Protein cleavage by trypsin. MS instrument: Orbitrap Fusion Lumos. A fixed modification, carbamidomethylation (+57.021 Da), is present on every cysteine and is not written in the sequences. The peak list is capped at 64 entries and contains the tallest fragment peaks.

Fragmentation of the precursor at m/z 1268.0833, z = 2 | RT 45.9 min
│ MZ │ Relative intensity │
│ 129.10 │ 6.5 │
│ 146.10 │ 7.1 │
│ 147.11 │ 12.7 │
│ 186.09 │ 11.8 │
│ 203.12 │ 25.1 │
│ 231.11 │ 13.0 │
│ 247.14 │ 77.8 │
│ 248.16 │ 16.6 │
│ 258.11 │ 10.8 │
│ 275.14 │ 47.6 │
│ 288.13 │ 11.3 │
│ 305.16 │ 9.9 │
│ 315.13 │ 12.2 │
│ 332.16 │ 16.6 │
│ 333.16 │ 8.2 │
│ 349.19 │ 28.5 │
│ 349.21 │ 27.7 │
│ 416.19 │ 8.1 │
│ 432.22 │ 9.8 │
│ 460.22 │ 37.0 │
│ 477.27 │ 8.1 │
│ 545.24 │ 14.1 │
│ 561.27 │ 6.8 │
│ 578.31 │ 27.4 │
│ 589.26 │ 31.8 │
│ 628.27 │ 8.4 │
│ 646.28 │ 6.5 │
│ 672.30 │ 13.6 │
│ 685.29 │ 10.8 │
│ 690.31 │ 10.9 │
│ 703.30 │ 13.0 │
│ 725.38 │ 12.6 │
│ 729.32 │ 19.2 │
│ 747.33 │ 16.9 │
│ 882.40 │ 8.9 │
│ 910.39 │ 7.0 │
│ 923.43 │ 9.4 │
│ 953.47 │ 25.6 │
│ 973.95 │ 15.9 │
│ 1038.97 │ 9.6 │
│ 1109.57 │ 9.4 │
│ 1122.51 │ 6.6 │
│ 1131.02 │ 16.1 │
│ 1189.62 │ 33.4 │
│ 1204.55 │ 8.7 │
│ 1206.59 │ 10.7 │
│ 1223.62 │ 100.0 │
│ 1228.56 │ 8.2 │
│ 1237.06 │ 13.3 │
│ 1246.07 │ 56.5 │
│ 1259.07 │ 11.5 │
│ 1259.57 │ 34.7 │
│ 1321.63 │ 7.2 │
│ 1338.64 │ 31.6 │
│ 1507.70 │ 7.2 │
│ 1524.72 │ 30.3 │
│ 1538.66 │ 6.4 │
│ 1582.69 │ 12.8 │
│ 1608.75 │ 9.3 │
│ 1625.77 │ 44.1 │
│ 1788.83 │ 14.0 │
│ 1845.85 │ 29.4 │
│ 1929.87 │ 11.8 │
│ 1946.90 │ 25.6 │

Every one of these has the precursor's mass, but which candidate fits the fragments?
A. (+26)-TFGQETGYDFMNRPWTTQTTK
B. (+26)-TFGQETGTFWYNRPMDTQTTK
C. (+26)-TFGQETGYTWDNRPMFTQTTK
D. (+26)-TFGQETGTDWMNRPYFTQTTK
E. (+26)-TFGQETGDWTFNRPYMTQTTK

Candidate C, (+26)-TFGQETGYTWDNRPMFTQTTK. Matched ions (b and y): 20 for A, 18 for B, 27 for C, 19 for D and 18 for E.

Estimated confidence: fairly high
Assigned peaks:
- y1-H2O, 129.10
- y1, 147.11
- internal-GQ, 186.09
- a2, 247.14
- y2, 248.16
- internal-QE, 258.11
- b2, 275.14
- internal-TW, 288.13
- internal-GQE, 315.13
- b3, 332.16
- internal-FGQ, 333.16
- y3, 349.21
- a4, 432.22
- b4, 460.22
- y4, 477.27
- a5, 561.27
- y5, 578.31
- b5, 589.26
- b6-H2O, 672.30
- b6, 690.31
- y6, 725.38
- b7-H2O, 729.32
- b7, 747.33
- a8, 882.40
- b8, 910.39
- y15++, 923.43
- y8, 953.47
- y16++, 973.95
- y9, 1109.57
- y19-NH3++, 1122.51
- y19++, 1131.02
- y20++, 1204.55
- y10-NH3, 1206.59
- y10, 1223.62
- p-H2O++, 1259.07
- p-NH3++, 1259.57
- y11, 1338.64
- y12-NH3, 1507.70
- y12, 1524.72
- b13, 1582.69
- y13-NH3, 1608.75
- y13, 1625.77
- y14, 1788.83
- y15, 1845.85
- y16-NH3, 1929.87
- y16, 1946.90